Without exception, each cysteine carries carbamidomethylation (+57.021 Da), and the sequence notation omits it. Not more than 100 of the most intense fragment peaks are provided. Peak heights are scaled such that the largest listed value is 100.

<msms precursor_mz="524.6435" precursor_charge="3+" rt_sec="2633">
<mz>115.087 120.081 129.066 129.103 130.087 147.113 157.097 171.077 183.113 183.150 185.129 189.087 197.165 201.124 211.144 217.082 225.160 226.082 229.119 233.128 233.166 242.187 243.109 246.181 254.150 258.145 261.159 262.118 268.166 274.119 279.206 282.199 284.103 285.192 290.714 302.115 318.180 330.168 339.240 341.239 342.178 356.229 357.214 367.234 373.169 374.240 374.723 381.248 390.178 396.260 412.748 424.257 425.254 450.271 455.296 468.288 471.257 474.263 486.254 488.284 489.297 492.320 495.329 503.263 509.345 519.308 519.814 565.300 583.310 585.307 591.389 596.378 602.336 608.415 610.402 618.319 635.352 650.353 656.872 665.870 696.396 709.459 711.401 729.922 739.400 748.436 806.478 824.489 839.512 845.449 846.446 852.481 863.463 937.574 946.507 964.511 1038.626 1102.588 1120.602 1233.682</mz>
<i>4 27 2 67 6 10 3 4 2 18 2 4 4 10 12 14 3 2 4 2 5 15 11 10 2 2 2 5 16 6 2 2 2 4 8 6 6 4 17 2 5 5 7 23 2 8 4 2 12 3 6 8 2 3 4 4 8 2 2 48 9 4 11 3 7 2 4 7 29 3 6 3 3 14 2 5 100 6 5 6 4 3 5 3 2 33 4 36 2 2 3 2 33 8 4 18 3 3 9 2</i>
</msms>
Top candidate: LKPLGVTDLFNQVK - high
Mods: none
Formula: C73H122N18O20
Precursor mass error: +0.2 ppm
Explained intensity: 83%
Observed mass: 1570.909 Da
Stretches of unproven order: none
Matched peaks: y1 = 147.113 | y2 = 246.181 | y3 = 374.240 | y4 = 488.284 | y5 = 635.352 | y5(2+) = 318.180 | y6 = 748.436 | y6(2+) = 374.723 | y7 = 863.463 | y8 = 964.511 | y10 = 1120.602 | y11 = 1233.682 | y12(2+) = 665.870 | y13(2+) = 729.922 | b2 = 242.187 | b3 = 339.240 | b5 = 509.345 | b6 = 608.415 | b7 = 709.459 | b8 = 824.489 | b8(2+) = 412.748 | b9 = 937.574 | y1-18 = 129.103 | y1-17 = 130.087 | y3-18 = 356.229 | y3-17 = 357.214 | y4-17 = 471.257 | y5-17 = 618.319 | y7-18 = 845.449 | y8-18 = 946.507 | y10-18 = 1102.588 | y12-18(2+) = 656.872 | b2-17 = 225.160 | b5-17 = 492.320 | b6-17 = 591.389 | b8-18 = 806.478 | internal GV = 157.097 | internal VT-18 = 183.113 | internal PL-28 = 183.150 | internal TD-28 = 189.087 | internal VT = 201.124 | internal PL = 211.144 | internal TD = 217.082 | internal DL = 229.119 | internal LF-28 = 233.166 | internal NQ = 243.109 | internal GVT = 258.145 | internal LF = 261.159 | internal FN = 262.118 | internal PLG = 268.166 | internal TDL = 330.168 | internal NQV = 342.178 | internal PLGV = 367.234 | internal GVTD = 373.169 | internal FNQ = 390.178 | internal KPLG = 396.260 | internal LFNQ = 503.263 | internal PLGVTD = 583.310 | F immonium = 120.081

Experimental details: Derived from Homo sapiens. Fragmentation type: HCD.